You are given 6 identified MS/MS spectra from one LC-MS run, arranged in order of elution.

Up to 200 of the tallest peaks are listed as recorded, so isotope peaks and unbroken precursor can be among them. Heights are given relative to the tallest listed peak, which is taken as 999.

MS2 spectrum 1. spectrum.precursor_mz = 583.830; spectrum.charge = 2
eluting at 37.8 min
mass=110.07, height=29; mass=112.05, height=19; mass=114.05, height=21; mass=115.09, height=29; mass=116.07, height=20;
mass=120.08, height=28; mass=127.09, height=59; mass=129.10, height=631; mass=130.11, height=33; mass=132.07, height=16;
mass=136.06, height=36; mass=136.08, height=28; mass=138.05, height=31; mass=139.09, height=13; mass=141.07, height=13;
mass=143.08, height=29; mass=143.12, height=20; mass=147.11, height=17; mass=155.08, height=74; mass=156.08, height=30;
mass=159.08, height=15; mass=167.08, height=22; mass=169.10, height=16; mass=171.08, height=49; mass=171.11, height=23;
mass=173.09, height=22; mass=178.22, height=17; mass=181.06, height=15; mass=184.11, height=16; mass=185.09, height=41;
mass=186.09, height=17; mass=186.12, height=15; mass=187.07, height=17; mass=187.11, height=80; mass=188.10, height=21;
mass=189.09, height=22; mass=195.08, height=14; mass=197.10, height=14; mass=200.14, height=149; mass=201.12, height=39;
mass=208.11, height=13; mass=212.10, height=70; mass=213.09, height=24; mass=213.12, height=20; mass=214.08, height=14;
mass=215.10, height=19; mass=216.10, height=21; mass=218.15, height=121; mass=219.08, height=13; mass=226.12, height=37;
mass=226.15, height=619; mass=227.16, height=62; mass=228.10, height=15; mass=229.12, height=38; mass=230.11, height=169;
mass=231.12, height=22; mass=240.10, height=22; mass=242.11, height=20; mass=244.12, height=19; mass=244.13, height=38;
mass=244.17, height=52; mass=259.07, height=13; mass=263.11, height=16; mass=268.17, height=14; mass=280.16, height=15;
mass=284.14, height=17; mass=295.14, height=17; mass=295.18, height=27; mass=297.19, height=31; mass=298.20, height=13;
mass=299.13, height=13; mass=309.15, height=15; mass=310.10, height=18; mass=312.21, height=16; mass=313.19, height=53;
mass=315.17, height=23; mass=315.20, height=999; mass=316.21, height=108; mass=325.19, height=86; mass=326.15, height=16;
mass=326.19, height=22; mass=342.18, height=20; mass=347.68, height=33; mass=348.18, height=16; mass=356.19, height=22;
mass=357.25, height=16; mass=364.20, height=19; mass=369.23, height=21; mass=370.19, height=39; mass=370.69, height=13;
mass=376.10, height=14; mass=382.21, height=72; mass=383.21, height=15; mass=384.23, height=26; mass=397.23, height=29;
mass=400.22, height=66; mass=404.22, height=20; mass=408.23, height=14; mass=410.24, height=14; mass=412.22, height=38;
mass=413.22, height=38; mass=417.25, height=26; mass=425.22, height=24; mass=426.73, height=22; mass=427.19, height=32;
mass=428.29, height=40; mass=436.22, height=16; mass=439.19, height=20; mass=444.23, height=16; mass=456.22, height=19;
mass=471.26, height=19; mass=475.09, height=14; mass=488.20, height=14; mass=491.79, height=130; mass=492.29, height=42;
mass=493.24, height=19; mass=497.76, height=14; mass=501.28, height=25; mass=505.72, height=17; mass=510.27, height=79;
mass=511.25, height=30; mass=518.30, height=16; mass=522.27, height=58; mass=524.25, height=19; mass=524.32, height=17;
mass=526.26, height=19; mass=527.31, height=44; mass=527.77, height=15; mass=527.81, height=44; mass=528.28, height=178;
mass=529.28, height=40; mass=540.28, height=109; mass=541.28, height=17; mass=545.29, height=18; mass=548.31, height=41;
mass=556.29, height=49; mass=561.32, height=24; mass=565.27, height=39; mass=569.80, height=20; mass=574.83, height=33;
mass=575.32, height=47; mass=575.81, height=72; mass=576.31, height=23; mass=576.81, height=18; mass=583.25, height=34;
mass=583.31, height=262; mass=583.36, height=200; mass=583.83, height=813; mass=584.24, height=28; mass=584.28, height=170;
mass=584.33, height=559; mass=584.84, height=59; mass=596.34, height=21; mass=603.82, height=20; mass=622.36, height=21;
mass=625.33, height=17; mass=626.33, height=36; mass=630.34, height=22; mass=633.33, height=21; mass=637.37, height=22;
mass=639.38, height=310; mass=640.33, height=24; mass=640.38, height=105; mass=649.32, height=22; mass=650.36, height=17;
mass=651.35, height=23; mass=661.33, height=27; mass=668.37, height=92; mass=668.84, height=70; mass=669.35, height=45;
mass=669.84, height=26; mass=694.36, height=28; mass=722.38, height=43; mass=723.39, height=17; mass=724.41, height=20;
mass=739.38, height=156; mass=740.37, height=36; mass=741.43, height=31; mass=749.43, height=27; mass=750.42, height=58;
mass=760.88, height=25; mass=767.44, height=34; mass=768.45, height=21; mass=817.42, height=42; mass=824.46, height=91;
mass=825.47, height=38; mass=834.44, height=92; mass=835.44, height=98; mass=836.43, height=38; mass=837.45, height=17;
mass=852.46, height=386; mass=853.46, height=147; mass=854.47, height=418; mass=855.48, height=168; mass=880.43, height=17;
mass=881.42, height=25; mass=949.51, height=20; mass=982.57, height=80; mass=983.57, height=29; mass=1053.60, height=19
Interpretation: (ac)-AAKSQPNIPKA (0.99)
Backbone bonds with an ion: 9 of 10
Protein's organism: Homo sapiens
Labelled peaks:
  218.15 y2
  315.20 y3
  428.29 y4
  639.38 y6
  767.44 y7
  384.23 y7^2
  854.47 y8
  982.57 y9
  491.79 y9^2
  1053.60 y10
  527.31 y10^2
  114.05 b1
  185.09 b2
  313.19 b3
  400.22 b4
  528.28 b5
  625.33 b6
  739.38 b7
  370.19 b7^2
  852.46 b8
  426.73 b8^2
  949.51 b9
  200.14 y2-H2O
  201.12 y2-NH3
  297.19 y3-H2O
  750.42 y7-NH3
  837.45 y8-NH3
  518.30 y10-H2O^2
  167.08 b2-H2O
  295.18 b3-H2O
  382.21 b4-H2O
  510.27 b5-H2O
  511.25 b5-NH3
  834.44 b8-H2O
  835.44 b8-NH3
  824.46 a8
  574.83 p-H2O^2
  583.83 p^2
  184.11 internal PN-CO
  188.10 internal SQ-CO
  212.10 internal PN
  216.10 internal SQ
  226.12 internal QP
  226.15 internal PK
  325.19 internal PNI
  427.19 internal SQPN
  227.16 internal PK M+1
  298.20 y3-H2O M+1
  316.21 y3 M+1
  326.19 internal PNI M+1
  370.69 b7^2 M+1
  383.21 b4-H2O M+1
  492.29 y9^2 M+1
  527.81 y10^2 M+1
  529.28 b5 M+1
  575.32 p-H2O^2 M+1
  584.33 p^2 M+1
  640.38 y6 M+1
  768.45 y7 M+1
  825.47 a8 M+1
  836.43 b8-NH3 M+1
  853.46 b8 M+1
  855.48 y8 M+1
  983.57 y9 M+1

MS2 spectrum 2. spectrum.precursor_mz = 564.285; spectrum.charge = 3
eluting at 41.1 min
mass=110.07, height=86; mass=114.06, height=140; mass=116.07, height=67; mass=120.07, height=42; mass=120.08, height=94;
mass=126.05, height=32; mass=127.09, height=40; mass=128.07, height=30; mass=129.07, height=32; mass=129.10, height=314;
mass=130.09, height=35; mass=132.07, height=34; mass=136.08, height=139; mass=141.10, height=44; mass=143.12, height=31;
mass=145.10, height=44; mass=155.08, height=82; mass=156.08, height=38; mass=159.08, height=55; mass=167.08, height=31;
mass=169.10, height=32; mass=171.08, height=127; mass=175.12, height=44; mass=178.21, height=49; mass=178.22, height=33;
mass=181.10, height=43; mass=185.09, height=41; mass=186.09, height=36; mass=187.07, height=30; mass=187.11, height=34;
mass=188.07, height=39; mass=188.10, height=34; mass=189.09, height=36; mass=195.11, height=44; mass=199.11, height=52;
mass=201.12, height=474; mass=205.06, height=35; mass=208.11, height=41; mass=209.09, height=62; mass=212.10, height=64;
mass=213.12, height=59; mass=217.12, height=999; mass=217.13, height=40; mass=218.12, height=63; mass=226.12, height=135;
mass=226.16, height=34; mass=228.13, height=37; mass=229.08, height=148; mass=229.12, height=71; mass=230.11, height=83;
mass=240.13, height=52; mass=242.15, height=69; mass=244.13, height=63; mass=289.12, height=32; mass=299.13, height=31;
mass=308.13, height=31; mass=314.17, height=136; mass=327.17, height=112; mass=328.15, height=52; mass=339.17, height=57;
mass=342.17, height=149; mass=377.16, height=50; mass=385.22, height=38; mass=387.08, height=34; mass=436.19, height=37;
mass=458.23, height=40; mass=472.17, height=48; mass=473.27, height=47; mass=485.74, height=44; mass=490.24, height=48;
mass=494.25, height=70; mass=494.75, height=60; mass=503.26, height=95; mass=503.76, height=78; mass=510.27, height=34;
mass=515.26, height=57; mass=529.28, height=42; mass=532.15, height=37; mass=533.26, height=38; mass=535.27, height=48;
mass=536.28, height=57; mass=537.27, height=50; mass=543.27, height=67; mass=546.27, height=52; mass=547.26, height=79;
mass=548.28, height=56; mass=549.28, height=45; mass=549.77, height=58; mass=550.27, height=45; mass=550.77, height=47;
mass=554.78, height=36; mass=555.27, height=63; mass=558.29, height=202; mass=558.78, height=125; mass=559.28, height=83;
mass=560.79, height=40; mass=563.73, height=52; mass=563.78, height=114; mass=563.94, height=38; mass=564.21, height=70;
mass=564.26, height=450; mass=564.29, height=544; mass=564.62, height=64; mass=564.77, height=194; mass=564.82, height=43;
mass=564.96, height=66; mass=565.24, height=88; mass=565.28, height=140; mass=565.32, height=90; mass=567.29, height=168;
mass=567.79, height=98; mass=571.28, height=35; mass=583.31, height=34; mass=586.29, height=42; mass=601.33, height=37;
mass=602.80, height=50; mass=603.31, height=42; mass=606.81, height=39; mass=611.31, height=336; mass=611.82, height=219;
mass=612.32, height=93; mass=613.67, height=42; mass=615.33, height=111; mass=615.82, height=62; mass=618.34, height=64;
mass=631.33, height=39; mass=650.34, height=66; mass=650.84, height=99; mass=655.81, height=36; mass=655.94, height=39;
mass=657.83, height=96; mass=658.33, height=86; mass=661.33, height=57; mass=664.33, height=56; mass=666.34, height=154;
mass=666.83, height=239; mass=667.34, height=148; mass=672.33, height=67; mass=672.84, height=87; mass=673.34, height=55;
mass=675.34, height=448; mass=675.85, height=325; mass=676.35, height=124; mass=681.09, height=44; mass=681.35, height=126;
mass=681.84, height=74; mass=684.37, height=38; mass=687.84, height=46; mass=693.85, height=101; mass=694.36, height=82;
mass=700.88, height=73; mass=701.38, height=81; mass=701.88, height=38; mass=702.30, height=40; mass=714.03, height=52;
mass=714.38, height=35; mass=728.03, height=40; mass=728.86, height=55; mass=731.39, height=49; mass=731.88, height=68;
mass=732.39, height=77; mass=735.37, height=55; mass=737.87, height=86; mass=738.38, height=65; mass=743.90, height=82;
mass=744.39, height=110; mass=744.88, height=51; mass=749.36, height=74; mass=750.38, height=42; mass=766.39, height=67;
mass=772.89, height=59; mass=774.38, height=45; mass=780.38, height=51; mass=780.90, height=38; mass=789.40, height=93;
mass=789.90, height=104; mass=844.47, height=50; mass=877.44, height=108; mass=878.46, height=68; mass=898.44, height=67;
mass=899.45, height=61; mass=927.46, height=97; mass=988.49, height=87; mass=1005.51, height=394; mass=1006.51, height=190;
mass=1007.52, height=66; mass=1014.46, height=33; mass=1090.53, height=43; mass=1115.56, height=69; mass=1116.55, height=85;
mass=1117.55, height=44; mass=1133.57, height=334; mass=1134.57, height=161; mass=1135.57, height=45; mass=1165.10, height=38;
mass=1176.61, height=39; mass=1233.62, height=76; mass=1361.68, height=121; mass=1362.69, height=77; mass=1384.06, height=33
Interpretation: (ac)-ADIQTERAYQKQPT (0.99)
Backbone bonds with an ion: 10 of 13
Protein's organism: Homo sapiens
Labelled peaks:
  120.07 y1
  217.12 y2
  473.27 y4
  601.33 y5
  560.79 y9^2
  611.31 y10^2
  675.34 y11^2
  731.88 y12^2
  789.40 y13^2
  114.06 b1
  229.08 b2
  342.17 b3
  571.28 b5
  927.46 b8
  1090.53 b9
  737.87 b12^2
  199.11 y2-H2O
  327.17 y3-H2O
  328.15 y3-NH3
  228.13 y4-H2O^2
  602.80 y10-NH3^2
  666.34 y11-H2O^2
  666.83 y11-NH3^2
  728.86 b12-H2O^2
  314.17 a3
  558.29 p-H2O^3
  385.22 internal QKQ
  458.23 internal DIQT
  515.26 internal QTER
  548.28 internal YQKQ
  136.08 imm. Y
  218.12 y2 M+1
  603.31 y10-NH3^2 M+1
  611.82 y10^2 M+1
  612.32 y10^2 M+2
  667.34 y11-NH3^2 M+1
  675.85 y11^2 M+1
  676.35 y11^2 M+2
  732.39 y12^2 M+1
  789.90 y13^2 M+1

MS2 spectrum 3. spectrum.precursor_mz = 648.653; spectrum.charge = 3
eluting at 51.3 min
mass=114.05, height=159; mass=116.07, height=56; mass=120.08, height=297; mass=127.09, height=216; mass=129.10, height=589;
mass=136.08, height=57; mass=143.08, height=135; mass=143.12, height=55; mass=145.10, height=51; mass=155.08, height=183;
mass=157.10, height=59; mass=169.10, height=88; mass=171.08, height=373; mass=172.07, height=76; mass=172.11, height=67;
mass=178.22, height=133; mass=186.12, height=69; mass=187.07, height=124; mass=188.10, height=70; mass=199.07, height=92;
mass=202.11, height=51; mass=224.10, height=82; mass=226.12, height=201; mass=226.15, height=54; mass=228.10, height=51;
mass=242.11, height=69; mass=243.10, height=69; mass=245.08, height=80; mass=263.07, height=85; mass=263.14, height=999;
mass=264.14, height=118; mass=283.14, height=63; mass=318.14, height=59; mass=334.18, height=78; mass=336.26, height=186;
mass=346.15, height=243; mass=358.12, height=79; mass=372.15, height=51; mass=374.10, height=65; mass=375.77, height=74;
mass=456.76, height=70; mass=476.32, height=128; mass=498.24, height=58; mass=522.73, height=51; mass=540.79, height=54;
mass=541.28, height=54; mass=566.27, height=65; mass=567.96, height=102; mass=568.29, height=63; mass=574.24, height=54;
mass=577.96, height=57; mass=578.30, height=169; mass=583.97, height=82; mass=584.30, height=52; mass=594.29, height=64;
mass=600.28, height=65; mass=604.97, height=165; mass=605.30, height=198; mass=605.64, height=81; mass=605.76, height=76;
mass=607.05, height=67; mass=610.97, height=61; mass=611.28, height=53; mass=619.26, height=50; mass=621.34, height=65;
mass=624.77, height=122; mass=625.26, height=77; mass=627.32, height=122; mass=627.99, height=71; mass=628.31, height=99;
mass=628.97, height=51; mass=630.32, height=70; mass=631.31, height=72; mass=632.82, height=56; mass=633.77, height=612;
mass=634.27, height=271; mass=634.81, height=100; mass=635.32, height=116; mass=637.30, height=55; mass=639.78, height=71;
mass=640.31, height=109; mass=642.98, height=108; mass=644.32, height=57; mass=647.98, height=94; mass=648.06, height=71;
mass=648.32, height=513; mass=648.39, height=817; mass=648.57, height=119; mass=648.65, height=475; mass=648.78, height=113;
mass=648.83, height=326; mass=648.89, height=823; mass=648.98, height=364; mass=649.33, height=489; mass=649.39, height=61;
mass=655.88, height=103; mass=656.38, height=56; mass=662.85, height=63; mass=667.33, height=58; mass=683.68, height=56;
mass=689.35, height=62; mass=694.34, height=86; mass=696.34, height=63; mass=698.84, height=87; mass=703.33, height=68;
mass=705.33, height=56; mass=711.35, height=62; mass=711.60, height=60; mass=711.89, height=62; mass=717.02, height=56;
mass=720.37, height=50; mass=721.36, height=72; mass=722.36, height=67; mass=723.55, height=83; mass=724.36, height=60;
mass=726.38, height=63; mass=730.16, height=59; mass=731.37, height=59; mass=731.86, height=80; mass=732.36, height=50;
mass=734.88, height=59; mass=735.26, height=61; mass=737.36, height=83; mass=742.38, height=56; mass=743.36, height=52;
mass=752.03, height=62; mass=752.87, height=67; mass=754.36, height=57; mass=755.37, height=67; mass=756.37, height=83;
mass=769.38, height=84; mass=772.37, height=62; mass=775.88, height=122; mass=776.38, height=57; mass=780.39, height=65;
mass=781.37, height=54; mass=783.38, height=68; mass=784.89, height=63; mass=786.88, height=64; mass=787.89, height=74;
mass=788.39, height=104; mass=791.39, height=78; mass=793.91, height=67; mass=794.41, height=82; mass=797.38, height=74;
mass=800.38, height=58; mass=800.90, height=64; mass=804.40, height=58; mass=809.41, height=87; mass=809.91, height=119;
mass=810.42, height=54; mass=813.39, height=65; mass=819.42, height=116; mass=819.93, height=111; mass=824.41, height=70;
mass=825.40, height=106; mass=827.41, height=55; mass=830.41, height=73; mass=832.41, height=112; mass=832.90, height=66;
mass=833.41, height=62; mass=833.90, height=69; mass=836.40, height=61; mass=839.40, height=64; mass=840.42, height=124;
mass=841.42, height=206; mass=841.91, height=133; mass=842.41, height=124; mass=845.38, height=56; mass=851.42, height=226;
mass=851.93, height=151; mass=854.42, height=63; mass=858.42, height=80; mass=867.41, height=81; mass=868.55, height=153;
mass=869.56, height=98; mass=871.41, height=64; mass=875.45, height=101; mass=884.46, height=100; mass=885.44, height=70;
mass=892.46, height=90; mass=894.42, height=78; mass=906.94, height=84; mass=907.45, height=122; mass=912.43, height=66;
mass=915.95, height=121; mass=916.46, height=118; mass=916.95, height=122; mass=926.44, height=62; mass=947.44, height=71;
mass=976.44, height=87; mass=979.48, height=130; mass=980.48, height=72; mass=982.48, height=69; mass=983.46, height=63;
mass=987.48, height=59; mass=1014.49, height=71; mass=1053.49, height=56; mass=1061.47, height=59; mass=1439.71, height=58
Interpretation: (ac)-AEDM(ox)ETKIKNYKTAPF (0.99)
Backbone bonds with an ion: 10 of 15
Protein's organism: Homo sapiens
Labelled peaks:
  263.14 y2
  334.18 y3
  726.38 y6
  840.42 y7
  655.88 y11^2
  793.91 y13^2
  851.42 y14^2
  567.96 y14^3
  915.95 y15^2
  610.97 y15^3
  114.05 b1
  243.10 b2
  358.12 b3
  735.26 b6
  755.37 b12^2
  841.42 b14^2
  711.89 y12-NH3^2
  906.94 y15-H2O^2
  907.45 y15-NH3^2
  912.43 b8-CH4SO
  797.38 b13-NH3^2
  832.41 b14-H2O^2
  627.32 p-CH4SO^3
  642.98 p-NH3^3
  648.65 p^3
  120.08 imm. F
  136.08 imm. Y
  264.14 y2 M+1
  568.29 y14^3 M+1
  656.38 y11^2 M+1
  841.91 b14^2 M+1
  842.41 b14^2 M+2
  851.93 y14^2 M+1
  916.46 y15^2 M+1
  916.95 y15^2 M+2

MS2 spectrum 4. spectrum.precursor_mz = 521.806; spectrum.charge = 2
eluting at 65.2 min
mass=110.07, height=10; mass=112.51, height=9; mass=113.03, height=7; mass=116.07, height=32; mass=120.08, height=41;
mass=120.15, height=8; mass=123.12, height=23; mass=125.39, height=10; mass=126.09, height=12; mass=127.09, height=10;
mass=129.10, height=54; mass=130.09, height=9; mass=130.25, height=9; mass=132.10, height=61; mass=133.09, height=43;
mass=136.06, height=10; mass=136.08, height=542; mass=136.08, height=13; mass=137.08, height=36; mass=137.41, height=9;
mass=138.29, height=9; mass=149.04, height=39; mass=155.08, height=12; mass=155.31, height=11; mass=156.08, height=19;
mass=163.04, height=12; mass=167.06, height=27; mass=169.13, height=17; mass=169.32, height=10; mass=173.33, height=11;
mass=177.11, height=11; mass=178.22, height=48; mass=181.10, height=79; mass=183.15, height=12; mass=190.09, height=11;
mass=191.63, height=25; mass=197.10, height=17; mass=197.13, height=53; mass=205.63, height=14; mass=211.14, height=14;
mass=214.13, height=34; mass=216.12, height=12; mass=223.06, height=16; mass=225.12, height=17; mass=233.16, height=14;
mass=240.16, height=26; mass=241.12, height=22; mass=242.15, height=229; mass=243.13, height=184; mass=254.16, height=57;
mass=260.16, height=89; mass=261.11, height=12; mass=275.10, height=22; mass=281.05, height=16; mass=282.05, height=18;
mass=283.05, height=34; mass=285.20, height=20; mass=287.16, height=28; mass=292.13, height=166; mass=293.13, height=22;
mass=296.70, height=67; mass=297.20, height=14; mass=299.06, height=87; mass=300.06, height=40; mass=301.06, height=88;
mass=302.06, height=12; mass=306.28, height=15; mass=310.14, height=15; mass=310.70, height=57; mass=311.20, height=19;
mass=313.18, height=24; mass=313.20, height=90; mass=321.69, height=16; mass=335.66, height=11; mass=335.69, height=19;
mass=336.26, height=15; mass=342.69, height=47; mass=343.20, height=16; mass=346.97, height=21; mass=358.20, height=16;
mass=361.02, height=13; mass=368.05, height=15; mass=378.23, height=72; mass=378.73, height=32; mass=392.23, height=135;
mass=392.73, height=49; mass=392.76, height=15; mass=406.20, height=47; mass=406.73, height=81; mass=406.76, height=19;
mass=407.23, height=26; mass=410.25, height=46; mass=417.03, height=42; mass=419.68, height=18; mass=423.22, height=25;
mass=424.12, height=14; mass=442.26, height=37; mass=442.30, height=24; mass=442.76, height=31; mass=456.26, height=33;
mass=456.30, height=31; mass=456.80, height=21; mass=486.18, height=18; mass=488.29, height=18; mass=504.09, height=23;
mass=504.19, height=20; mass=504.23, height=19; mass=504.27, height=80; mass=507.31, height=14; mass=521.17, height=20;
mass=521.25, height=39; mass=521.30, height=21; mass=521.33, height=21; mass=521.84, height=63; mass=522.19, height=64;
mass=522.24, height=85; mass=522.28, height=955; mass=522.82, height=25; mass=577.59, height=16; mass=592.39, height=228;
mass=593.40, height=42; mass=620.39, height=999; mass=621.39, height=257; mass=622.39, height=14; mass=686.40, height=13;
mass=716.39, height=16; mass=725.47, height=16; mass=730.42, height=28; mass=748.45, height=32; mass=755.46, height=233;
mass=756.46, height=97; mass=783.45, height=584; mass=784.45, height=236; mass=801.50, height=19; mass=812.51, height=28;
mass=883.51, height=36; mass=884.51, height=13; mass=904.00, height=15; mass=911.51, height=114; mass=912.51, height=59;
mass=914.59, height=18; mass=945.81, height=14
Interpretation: GRVPPLYQL (0.99)
Backbone bonds with an ion: 7 of 8
Protein's organism: Homo sapiens
Labelled peaks:
  132.10 y1
  260.16 y2
  423.22 y3
  730.42 y6
  214.13 b2
  313.20 b3
  410.25 b4
  205.63 b4^2
  507.31 b5
  254.16 b5^2
  620.39 b6
  310.70 b6^2
  783.45 b7
  392.23 b7^2
  911.51 b8
  456.26 b8^2
  242.15 y2-H2O
  243.13 y2-NH3
  406.20 y3-NH3
  197.10 b2-NH3
  285.20 a3
  592.39 a6
  755.46 a7
  883.51 a8
  169.13 internal VP-CO
  183.15 internal PL-CO
  197.13 internal VP
  211.14 internal PL
  292.13 internal YQ
  136.08 imm. Y
  137.08 imm. Y M+1
  293.13 internal YQ M+1
  311.20 b6^2 M+1
  392.73 b7^2 M+1
  593.40 a6 M+1
  621.39 b6 M+1
  622.39 b6 M+2
  756.46 a7 M+1
  784.45 b7 M+1
  884.51 a8 M+1
  912.51 b8 M+1

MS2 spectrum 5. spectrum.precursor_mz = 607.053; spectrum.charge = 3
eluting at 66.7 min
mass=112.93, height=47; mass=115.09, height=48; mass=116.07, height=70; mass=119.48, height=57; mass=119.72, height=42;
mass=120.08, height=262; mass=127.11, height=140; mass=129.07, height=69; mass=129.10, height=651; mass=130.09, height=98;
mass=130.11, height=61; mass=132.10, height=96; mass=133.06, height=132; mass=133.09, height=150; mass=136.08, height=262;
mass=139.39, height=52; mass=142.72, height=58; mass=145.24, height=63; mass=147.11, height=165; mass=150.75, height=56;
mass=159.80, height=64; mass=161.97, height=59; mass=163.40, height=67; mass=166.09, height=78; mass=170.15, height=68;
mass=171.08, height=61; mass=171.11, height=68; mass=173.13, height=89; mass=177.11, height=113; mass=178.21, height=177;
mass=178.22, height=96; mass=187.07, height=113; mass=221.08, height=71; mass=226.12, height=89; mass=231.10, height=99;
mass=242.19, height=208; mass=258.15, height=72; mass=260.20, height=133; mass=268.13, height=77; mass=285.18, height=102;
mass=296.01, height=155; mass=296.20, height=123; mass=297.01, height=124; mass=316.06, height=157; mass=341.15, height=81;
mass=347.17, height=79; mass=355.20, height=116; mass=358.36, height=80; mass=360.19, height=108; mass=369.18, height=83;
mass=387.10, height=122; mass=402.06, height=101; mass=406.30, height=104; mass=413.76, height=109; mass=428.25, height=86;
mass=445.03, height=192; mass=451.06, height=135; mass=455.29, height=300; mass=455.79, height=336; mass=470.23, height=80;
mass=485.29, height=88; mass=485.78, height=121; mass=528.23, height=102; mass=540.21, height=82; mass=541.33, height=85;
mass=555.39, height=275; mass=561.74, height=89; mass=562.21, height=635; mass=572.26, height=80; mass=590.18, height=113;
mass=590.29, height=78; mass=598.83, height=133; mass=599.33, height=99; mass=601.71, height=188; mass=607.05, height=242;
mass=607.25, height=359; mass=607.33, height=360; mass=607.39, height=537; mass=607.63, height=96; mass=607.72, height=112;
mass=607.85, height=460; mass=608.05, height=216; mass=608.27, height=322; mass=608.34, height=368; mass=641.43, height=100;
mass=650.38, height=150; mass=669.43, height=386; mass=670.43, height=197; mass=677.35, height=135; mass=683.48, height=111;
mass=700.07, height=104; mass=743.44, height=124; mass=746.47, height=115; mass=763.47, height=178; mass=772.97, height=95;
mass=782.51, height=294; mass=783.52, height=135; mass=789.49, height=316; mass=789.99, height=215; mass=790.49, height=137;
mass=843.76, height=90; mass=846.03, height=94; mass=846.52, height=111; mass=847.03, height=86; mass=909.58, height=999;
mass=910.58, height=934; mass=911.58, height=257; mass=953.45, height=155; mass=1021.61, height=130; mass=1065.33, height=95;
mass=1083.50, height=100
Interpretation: KLSLGGLLQPEKPVVLK (0.99)
Backbone bonds with an ion: 9 of 16
Protein's organism: Homo sapiens
Labelled peaks:
  147.11 y1
  260.20 y2
  555.39 y5
  683.48 y6
  909.58 y8
  455.29 y8^2
  789.49 y15^2
  846.03 y16^2
  242.19 b2
  669.43 b7
  782.51 b8
  455.79 b9^2
  129.10 y1-H2O
  130.09 y1-NH3
  641.43 a7
  607.05 p^3
  258.15 internal SLG
  296.20 internal PVV
  355.20 internal PEK
  650.38 internal PEKPVV
  130.11 y1-H2O M+1
  670.43 b7 M+1
  783.52 b8 M+1
  789.99 y15^2 M+1
  790.49 y15^2 M+2
  846.52 y16^2 M+1
  847.03 y16^2 M+2
  910.58 y8 M+1
  911.58 y8 M+2

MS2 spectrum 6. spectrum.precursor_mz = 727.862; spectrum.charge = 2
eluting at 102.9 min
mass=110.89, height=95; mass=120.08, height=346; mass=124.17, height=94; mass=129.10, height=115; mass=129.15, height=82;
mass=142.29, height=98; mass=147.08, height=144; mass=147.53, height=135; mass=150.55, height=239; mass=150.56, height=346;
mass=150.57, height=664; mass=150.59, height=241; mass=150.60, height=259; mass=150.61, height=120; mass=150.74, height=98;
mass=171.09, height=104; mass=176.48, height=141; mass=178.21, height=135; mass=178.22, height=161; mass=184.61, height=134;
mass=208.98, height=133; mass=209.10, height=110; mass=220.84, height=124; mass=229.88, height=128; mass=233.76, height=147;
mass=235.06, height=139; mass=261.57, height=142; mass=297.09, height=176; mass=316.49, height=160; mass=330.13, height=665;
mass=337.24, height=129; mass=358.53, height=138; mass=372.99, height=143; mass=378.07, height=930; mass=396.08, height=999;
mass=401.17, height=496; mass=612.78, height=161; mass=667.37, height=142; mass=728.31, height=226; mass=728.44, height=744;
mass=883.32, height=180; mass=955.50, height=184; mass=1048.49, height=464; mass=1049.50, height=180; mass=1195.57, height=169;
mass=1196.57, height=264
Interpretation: (ac)-TDAAVSFAKDFLAG (0.90)
Backbone bonds with an ion: 6 of 13
Protein's organism: Homo sapiens
Labelled peaks:
  147.08 y2
  955.50 y9
  330.13 b3
  401.17 b4
  1048.49 b10
  1195.57 b11
  120.08 imm. F
  1049.50 b10 M+1

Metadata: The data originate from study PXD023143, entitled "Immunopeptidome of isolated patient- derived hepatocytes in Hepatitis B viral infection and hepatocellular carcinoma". Organism of origin: Homo sapiens. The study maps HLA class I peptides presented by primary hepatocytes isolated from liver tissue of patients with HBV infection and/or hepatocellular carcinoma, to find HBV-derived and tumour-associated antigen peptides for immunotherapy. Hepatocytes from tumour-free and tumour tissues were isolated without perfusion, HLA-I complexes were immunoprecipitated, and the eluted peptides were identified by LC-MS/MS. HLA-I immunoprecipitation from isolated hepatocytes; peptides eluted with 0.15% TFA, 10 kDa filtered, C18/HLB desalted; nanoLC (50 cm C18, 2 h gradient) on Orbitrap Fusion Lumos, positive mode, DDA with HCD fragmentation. Conditions of this sample: extract: HLA-I bound peptides (immunoprecipitation). Digestion enzyme: none used. The peptide ions were fragmented by HCD; the mass spectrometer was Orbitrap Fusion Lumos.